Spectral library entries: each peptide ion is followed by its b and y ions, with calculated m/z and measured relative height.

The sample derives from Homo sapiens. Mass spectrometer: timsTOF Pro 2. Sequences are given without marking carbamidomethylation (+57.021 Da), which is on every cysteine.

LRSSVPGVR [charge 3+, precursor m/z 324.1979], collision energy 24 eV
214.6344 22 "y4(2+)" | 270.1924 41 "b2" | 274.1874 29 "y2" | 331.2088 37 "y3" | 357.2245 36 "b3" |
428.2616 98 "y4" | 444.2565 100 "b4" | 543.3250 25 "b5"

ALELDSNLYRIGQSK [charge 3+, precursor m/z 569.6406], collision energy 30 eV
419.2249 32 "y4" | 482.7823 43 "y8(2+)" | 532.3090 83 "y5" | 539.8038 79 "y9(2+)" | 542.2820 79 "b5" |
583.3198 63 "y10(2+)" | 588.3064 76 "b10(2+)" | 640.8333 41 "y11(2+)" | 688.4100 60 "y6" | 697.3754 38 "y12(2+)" |
761.8966 100 "y13(2+)" | 818.4387 65 "y14(2+)" | 851.4734 79 "y7" | 964.5574 16 "y8" | 1078.6003 35 "y9" |
1165.6324 49 "y10" | 1280.6593 63 "y11"

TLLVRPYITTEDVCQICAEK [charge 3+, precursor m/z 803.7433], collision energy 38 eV
276.1554 50 "y2" | 328.2231 43 "b3" | 347.1925 80 "y3" | 454.7019 43 "y7(2+)" | 504.2361 88 "y8(2+)" |
507.2232 63 "y4" | 579.8477 23 "b10(2+)" | 583.3926 45 "b5" | 620.3073 33 "y5" | 680.4454 70 "b6" |
701.8824 72 "b12(2+)" | 748.3658 90 "y6" | 831.4320 82 "b14(2+)" | 843.5087 82 "b7" | 908.3964 17 "y7" |
952.0033 73 "b16(2+)" | 956.5928 52 "b8" | 991.9692 65 "y16(2+)" | 1007.4648 45 "y8" | 1041.5034 100 "y17(2+)" |
1057.6405 87 "b9" | 1067.5372 43 "b18(2+)" | 1098.0454 100 "y18(2+)" | 1122.4918 43 "y9" | 1158.6881 55 "b10" |
1251.5344 75 "y10" | 1352.5820 37 "y11" | 1402.7577 18 "b12" | 1501.8260 70 "b13"

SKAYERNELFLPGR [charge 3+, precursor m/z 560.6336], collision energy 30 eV
287.1714 35 "b3" | 295.1765 34 "y5(2+)" | 329.1932 79 "y3" | 442.2773 17 "y4" | 546.2776 14 "b9(2+)" |
551.3118 35 "y9(2+)" | 579.2773 37 "b5" | 589.3456 21 "y5" | 615.8331 32 "y10(2+)" | 619.8118 30 "b10(2+)" |
697.3647 8 "y11(2+)" | 702.4297 19 "y6" | 724.8802 15 "b12(2+)" | 732.8834 100 "y12(2+)" | 945.5153 33 "y8"

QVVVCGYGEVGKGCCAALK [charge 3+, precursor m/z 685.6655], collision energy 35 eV
228.1343 55 "b2" | 260.1969 22 "y2" | 327.2027 47 "b3" | 331.2340 46 "y3" | 402.2711 12 "y4" |
426.2711 23 "b4" | 454.2281 30 "y8(2+)" | 482.7388 55 "y9(2+)" | 532.2730 23 "y10(2+)" | 562.3018 24 "y5" |
586.3018 12 "b5" | 625.3050 78 "y12(2+)" | 735.3474 42 "y14(2+)" | 779.3539 72 "y7" | 806.3865 11 "b7" |
815.3627 52 "y15(2+)" | 863.4080 23 "b8" | 864.8970 100 "y16(2+)" | 907.4488 38 "y8" | 914.4312 67 "y17(2+)" |
963.9653 15 "y18(2+)" | 964.4703 76 "y9" | 1063.5387 11 "y10" | 1249.6028 11 "y12" | 1276.6354 30 "b12" |
1629.7181 27 "y15"

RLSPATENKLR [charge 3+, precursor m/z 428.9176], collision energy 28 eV
270.1924 10 "b2" | 288.2030 24 "y2" | 313.6847 21 "b6(2+)" | 357.2245 100 "b3" | 416.2980 38 "y3" |
454.2773 15 "b4" | 499.2749 11 "b9(2+)" | 508.2802 4 "y9(2+)" | 525.3143 52 "b5" | 530.3409 24 "y4" |
626.3621 13 "b6" | 659.3835 45 "y5" | 755.4046 21 "b7" | 760.4312 4 "y6" | 831.4683 20 "y7"

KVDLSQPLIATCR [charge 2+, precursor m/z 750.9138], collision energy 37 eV
335.1496 71 "y2" | 343.1976 95 "b3" | 436.1973 72 "y3" | 456.2816 38 "b4" | 507.2344 46 "y4" |
543.3137 77 "b5" | 620.3185 100 "y5" | 671.3723 85 "b6" | 733.4025 95 "y6" | 768.4250 37 "b7" |
830.4553 60 "y7" | 881.5091 31 "b8" | 958.5139 15 "y8" | 994.5931 34 "b9" | 1045.5459 78 "y9" |
1065.6302 38 "b10" | 1158.6300 35 "y10" | 1166.6780 75 "b11" | 1273.6569 43 "y11" | 1372.7253 55 "y12"

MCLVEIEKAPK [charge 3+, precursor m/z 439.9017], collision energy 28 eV
244.1656 62 "y2" | 292.0784 39 "b2" | 315.2027 31 "y3" | 405.1625 32 "b3" | 407.7371 100 "y7(2+)" |
457.2713 20 "y8(2+)" | 502.2512 18 "b8(2+)" | 572.3402 19 "y5" | 586.2961 10 "b10(2+)" | 685.4243 21 "y6" |
814.4669 8 "y7" | 913.5353 11 "y8"

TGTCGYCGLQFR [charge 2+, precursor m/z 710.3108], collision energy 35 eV
322.1874 27 "y2" | 420.1548 32 "b4" | 450.2459 96 "y3" | 477.1762 30 "b5" | 563.3300 34 "y4" |
620.3515 66 "y5" | 640.2396 24 "b6" | 780.3821 100 "y6" | 857.2916 10 "b8" | 943.4454 91 "y7" |
970.3757 23 "b9" | 1000.4669 80 "y8" | 1098.4343 27 "b10" | 1160.4976 62 "y9" | 1261.5453 11 "y10" |
1318.5667 24 "y11"

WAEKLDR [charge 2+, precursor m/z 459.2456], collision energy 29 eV
290.1459 32 "y2" | 387.1663 41 "b3" | 403.2299 100 "y3" | 531.3250 49 "y4" | 660.3675 11 "y5" |
731.4046 86 "y6"

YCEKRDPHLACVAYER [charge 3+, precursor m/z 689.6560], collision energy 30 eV
324.1013 20 "b2" | 491.2448 5 "y8(2+)" | 538.2620 11 "y4" | 543.7429 43 "b8(2+)" | 559.7742 7 "y9(2+)" |
600.2849 28 "b9(2+)" | 608.3006 100 "y10(2+)" | 635.8035 40 "b10(2+)" | 637.3304 6 "y5" | 797.3610 6 "y6" |
807.9121 15 "y13(2+)" | 852.3669 45 "b6" | 868.3982 11 "y7" | 872.4334 11 "y14(2+)" | 946.9246 5 "b15(2+)" |
949.4196 5 "b7" | 981.4822 16 "y8"

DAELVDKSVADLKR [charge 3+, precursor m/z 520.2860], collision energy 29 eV
187.0713 9 "b2" | 316.1139 9 "b3" | 351.2189 38 "y6(2+)" | 394.7349 21 "y7(2+)" | 416.2980 95 "y3" |
429.1980 20 "b4" | 458.7823 36 "y8(2+)" | 516.2958 54 "y9(2+)" | 528.2664 32 "b5" | 531.3250 21 "y4" |
565.8300 61 "y10(2+)" | 602.3621 100 "y5" | 622.3721 59 "y11(2+)" | 643.2933 33 "b6" | 686.8934 18 "y12(2+)" |
701.4304 62 "y6" | 722.4119 9 "y13(2+)" | 788.4625 55 "y7" | 858.4203 21 "b8" | 916.5574 9 "y8" |
1031.5844 41 "y9" | 1130.6528 18 "y10"

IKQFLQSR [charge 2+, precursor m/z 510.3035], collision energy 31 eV
242.1863 40 "b2" | 262.1510 100 "y2" | 370.2449 97 "b3" | 503.2936 32 "y4" | 517.3133 54 "b4" |
650.3621 94 "y5" | 778.4206 71 "y6" | 845.4880 92 "b7" | 906.5156 74 "y7"